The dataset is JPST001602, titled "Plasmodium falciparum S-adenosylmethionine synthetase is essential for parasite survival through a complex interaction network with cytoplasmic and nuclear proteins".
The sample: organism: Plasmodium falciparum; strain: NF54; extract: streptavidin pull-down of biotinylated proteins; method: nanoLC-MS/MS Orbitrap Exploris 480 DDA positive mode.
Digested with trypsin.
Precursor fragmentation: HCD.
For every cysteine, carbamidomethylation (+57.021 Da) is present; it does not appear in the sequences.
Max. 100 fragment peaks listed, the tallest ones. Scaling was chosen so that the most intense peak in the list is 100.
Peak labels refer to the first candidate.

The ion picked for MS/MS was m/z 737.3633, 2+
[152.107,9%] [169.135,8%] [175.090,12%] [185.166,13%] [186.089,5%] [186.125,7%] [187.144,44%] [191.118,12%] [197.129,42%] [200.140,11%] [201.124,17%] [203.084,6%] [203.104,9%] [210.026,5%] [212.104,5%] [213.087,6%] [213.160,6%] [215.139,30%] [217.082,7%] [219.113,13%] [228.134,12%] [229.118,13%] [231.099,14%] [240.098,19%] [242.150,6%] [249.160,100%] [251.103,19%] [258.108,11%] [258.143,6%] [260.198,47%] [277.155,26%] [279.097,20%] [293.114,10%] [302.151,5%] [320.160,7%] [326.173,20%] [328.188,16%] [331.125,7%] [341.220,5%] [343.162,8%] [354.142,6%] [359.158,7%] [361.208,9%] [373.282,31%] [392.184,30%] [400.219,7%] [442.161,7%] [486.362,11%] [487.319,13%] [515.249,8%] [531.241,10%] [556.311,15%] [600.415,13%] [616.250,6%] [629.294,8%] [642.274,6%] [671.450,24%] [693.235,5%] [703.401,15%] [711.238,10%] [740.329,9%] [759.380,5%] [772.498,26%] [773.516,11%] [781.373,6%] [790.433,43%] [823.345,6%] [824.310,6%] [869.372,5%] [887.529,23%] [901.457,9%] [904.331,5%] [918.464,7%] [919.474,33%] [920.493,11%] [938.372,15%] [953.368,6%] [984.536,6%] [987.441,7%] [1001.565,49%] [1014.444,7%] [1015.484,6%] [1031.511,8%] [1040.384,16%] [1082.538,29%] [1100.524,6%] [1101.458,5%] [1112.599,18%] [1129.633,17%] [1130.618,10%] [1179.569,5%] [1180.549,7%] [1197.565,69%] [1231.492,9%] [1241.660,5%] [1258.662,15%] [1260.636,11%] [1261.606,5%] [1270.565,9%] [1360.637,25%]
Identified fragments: 260.198 (y2), 373.282 (y3), 703.401 (y6), 790.433 (y7), 919.474 (y8), 1082.538 (y9), 1197.565 (y10), 1360.637 (y11), 277.155 (b2), 392.184 (b3), 901.457 (y8-H2O), 1180.549 (y10-NH3), 249.160 (a2), 331.125 (internal SEN), 341.220 (internal NLI), 442.161 (internal YDY)
Match: IYDYESSENLIK, probability 99%
Modifications: none
Chemical formula: C66H100N14O24
Cleavages seen: 8 of 11
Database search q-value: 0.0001
Neutral mass: 1472.712 Da
Residues the ladder does not order: S7-N9, I11-K12
Looks chimeric with: LTEQNDTANIILK [z=2] - 215.139 (b2), 671.450 (y6), 772.498 (y7), 987.441 (b9), 1001.565 (y9), 1100.524 (b10), 1258.662 (y11)